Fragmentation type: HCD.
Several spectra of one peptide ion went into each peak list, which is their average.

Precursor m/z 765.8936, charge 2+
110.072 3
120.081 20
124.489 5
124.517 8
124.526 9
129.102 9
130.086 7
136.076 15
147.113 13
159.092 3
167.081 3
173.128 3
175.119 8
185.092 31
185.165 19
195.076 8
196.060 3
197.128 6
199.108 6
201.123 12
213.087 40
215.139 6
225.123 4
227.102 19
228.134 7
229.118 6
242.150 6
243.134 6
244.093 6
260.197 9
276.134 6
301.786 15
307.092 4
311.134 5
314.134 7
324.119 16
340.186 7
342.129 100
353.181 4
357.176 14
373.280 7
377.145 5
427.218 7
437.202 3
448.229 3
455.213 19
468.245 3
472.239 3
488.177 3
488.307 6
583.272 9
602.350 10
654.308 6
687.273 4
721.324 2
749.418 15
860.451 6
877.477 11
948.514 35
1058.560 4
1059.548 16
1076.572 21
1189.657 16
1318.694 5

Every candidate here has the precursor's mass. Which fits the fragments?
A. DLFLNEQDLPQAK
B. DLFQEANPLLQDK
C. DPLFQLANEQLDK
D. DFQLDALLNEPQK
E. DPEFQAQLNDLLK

E, which is DPEFQAQLNDLLK. Matched ions (b and y): 2 for A, 2 for B, 4 for C, 1 for D and 9 for E.

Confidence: very strong, 99%
What each peak is: 120.081 [Imm-F] | 129.102 [y1-H2O] | 130.086 [y1-NH3] | 147.113 [y1] | 185.092 [a2] | 195.076 [b2-H2O] | 199.108 [int. PE-CO] | 201.123 [int. DL-CO] | 213.087 [b2] | 227.102 [int. PE] | 228.134 [int. LN] | 229.118 [int. DL] | 242.150 [int. QL] | 260.197 [y2] | 276.134 [int. FQ] | 314.134 [a3] | 324.119 [b3-H2O] | 342.129 [b3] | 373.280 [y3] | 488.307 [y4] | 602.350 [y5] | 1189.657 [y10] | 1318.694 [y11]